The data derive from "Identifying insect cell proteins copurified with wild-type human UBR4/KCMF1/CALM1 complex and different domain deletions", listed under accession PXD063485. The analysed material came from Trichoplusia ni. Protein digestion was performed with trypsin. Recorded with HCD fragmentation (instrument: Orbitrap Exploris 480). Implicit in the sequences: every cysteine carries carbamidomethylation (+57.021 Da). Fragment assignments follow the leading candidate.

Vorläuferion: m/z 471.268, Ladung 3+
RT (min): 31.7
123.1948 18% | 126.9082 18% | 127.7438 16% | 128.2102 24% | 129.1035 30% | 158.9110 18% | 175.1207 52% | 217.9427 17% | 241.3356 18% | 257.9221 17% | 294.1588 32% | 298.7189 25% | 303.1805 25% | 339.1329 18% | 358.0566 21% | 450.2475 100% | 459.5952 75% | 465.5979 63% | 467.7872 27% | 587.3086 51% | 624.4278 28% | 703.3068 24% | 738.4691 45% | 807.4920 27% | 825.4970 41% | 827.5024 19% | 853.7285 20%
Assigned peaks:
175.1207 y1
303.1805 y2
450.2475 y3
587.3086 y4
294.1588 y4 2+
624.4278 b5
738.4691 b6
825.4970 b7
807.4920 b7-H2O
465.5979 parent-NH3 3+
Hits:
  QLRLINSHFQR, 99%
PTMs: none; Chemical formula: C62H102N22O16; Theoretical neutral mass: 1410.7844 Da; Matched intensity: 53%; Bond coverage: 6 of 10; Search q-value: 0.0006; Organism: Trichoplusia ni